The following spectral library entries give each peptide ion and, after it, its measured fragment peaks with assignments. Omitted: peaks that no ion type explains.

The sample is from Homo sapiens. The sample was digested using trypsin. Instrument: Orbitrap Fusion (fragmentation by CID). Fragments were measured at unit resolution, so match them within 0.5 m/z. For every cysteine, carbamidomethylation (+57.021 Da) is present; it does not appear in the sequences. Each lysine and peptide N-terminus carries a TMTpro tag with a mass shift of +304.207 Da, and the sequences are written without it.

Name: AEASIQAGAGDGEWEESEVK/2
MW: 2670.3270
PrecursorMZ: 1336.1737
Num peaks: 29
451.36 25 y1
505.32 12 b2
550.48 10 y2
576.36 17 b3
645.44 9 b4-H2O
663.42 20 b4
758.54 10 b5-H2O
766.58 12 y4
776.59 24 b5
777.48 9 b5 isotope
878.60 19 y5-NH3
895.56 13 y5
904.56 33 b6
905.61 23 b6 isotope
975.65 32 b7
1032.62 14 b8
1103.65 31 b9
1160.59 18 b10
1210.70 19 y7
1211.77 13 y7 isotope
1258.68 10 b11-NH3
1275.75 98 b11
1396.74 100 y9
1461.76 9 b13
1511.78 14 y10
1568.83 17 y11
1696.86 16 y13
1767.90 12 y14
1878.84 11 y15-NH3
P(correct): 99%